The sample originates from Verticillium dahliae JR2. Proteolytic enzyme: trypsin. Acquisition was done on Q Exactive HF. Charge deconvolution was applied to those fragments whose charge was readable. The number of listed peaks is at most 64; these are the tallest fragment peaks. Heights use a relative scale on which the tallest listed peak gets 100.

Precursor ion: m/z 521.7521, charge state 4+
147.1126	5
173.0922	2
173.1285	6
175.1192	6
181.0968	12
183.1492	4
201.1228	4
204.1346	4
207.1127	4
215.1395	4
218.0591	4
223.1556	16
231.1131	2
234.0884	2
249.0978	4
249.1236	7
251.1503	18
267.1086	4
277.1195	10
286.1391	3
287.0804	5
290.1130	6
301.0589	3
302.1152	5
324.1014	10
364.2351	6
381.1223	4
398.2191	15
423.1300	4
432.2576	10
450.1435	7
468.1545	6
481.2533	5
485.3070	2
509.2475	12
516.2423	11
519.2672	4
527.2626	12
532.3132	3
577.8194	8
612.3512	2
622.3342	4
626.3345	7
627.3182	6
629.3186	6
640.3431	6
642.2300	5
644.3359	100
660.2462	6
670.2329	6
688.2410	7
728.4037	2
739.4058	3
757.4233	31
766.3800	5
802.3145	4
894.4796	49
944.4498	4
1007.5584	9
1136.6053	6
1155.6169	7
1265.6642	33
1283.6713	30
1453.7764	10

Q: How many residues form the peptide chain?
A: Its length is 17 residues.

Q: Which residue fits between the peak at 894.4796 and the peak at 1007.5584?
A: They sit 113.0788 apart, and that matches leucine or isoleucine (L/I) (residue mass 113.0841).

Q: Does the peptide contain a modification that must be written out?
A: Yes, namely carbamidomethylation on C2.

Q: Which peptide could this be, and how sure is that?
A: YC[Carbamidomethyl]GSYGIEFIHIPDREK [0.99]

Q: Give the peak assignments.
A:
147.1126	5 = y1
173.0922	2 = unassigned
173.1285	6 = unassigned
175.1192	6 = unassigned
181.0968	12 = unassigned
183.1492	4 = unassigned
201.1228	4 = unassigned
204.1346	4 = unassigned
207.1127	4 = unassigned
215.1395	4 = unassigned
218.0591	4 = internal C[Carbamidomethyl]G
223.1556	16 = internal IH-CO
231.1131	2 = unassigned
234.0884	2 = unassigned
249.0978	4 = unassigned
249.1236	7 = internal EF-CO
251.1503	18 = internal IH
267.1086	4 = unassigned
277.1195	10 = internal EF
286.1391	3 = unassigned
287.0804	5 = unassigned
290.1130	6 = unassigned
301.0589	3 = unassigned
302.1152	5 = unassigned
324.1014	10 = b2
364.2351	6 = internal IHI
381.1223	4 = b3
398.2191	15 = internal FIH
423.1300	4 = unassigned
432.2576	10 = y3
450.1435	7 = b4-H2O
468.1545	6 = b4
481.2533	5 = unassigned
485.3070	2 = unassigned
509.2475	12 = unassigned
516.2423	11 = unassigned
519.2672	4 = unassigned
527.2626	12 = internal EFIH
532.3132	3 = unassigned
577.8194	8 = y9^2
612.3512	2 = unassigned
622.3342	4 = unassigned
626.3345	7 = unassigned
627.3182	6 = unassigned
629.3186	6 = unassigned
640.3431	6 = unassigned
642.2300	5 = unassigned
644.3359	100 = y5
660.2462	6 = a6
670.2329	6 = b6-H2O
688.2410	7 = b6
728.4037	2 = unassigned
739.4058	3 = y6-H2O
757.4233	31 = y6
766.3800	5 = unassigned
802.3145	4 = unassigned
894.4796	49 = y7
944.4498	4 = unassigned
1007.5584	9 = y8
1136.6053	6 = unassigned
1155.6169	7 = unassigned
1265.6642	33 = y10-H2O
1283.6713	30 = y10
1453.7764	10 = y12

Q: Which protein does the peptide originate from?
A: 2-oxoglutarate dehydrogenase, mitochondrial (VDGE_10018, A0A444RYP0), residues 233 to 249 (other genes whose proteins hold it: 1).

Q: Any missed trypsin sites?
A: Yes; the enzyme missed 1, after R15.